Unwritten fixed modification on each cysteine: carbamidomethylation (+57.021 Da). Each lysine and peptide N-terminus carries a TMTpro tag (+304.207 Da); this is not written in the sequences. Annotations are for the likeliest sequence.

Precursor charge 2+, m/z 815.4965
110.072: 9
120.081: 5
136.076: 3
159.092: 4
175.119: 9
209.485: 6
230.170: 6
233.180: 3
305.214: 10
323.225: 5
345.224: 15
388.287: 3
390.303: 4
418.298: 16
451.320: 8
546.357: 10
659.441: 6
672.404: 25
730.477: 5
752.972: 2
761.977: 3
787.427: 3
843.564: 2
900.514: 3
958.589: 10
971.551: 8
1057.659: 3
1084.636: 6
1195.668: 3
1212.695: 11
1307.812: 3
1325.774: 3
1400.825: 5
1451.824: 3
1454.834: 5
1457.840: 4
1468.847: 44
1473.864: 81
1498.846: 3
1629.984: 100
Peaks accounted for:
m/z 175.119: y1
m/z 345.224: y3
m/z 672.404: y6
m/z 787.427: y7
m/z 900.514: y8
m/z 971.551: y9
m/z 1084.636: y10
m/z 1212.695: y11
m/z 418.298: b1
m/z 546.357: b2
m/z 659.441: b3
m/z 730.477: b4
m/z 843.564: b5
m/z 958.589: b6
m/z 1057.659: b7
m/z 1195.668: y11-NH3
m/z 1325.774: b10-NH3
m/z 390.303: a1
m/z 1629.984: precursor
m/z 305.214: cleaved tag
First choice: LQIALDVVEGIR, 0.99
PTMs: only the fixed ones; Monoisotopic mass: 1628.9786 Da; Intensity explained: 55%; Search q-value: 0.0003; Protein match: Dual serine/threonine and tyrosine protein kinase (DSTYK, A0A9F2KVK7); Species: Python bivittatus; Precursor neutral mass: 1628.978 Da; Order taken from the database: V8-E9, G10-I11

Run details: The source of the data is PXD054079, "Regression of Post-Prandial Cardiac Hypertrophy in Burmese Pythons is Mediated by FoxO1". Sample origin: Python bivittatus. The sample: material: heart ventricle tissue; mixed: pooled feeding timepoints (TMT multiplex). The digesting enzyme was trypsin. The mass spectrometer used for acquisition was Q Exactive HF-X. These are deconvoluted peaks, so an ion of higher charge, the precursor included, can appear at its 1+ m/z.